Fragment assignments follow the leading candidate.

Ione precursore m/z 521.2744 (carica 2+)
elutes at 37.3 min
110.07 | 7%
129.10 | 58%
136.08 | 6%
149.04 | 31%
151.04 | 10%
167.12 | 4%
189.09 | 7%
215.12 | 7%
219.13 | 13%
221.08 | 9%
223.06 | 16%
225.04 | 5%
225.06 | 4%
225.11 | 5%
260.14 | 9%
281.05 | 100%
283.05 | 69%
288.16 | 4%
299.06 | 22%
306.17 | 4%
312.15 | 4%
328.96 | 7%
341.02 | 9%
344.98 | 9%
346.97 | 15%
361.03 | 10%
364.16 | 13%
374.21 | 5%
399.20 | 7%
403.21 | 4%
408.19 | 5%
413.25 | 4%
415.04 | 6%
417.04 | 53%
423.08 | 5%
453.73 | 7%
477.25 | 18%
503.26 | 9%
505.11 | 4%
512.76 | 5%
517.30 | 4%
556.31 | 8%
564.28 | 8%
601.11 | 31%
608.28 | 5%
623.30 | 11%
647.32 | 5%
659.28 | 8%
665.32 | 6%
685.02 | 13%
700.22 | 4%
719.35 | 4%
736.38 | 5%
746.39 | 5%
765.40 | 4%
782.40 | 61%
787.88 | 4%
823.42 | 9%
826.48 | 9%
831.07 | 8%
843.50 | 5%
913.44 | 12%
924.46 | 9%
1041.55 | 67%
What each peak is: 219.13 y2 +TV, 306.17 y3 +S, 556.31 y5 +HI, 782.40 y7 +PE, 913.44 y8 +M, 260.14 b2 +KM, 623.30 b5 +PEH, 312.15 b5++, 736.38 b6 +I, 823.42 b7 +S, 924.46 b8 +T, 288.16 y3-H2O, 719.35 b6-NH3, 403.21 b7-H2O++, 453.73 b8-H2O++, 512.76 parent-NH3++, 110.07 imm H
Interpretation: KMPEHISTV (high)
Error: +1.7 ppm
Bonds covered: 7 of 8
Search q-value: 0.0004
Protein: Cartilage intermediate layer protein 1 (CILP, O75339)
Residues: 688-696
Protein's organism: Homo sapiens
Neutral mass: 1040.534 Da
Order not fixed by the main ion series: P3-E4

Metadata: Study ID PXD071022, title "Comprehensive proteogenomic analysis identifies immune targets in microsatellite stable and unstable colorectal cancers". Taxonomy: Homo sapiens. The sample: material: primary tumor tissue (colon); clinical group: colorectal adenocarcinoma; extract: HLA class I peptides (W6/32 immunoprecipitation). Protease treatment was omitted before the peptides were measured. Mass spectrometer: Orbitrap Ascend.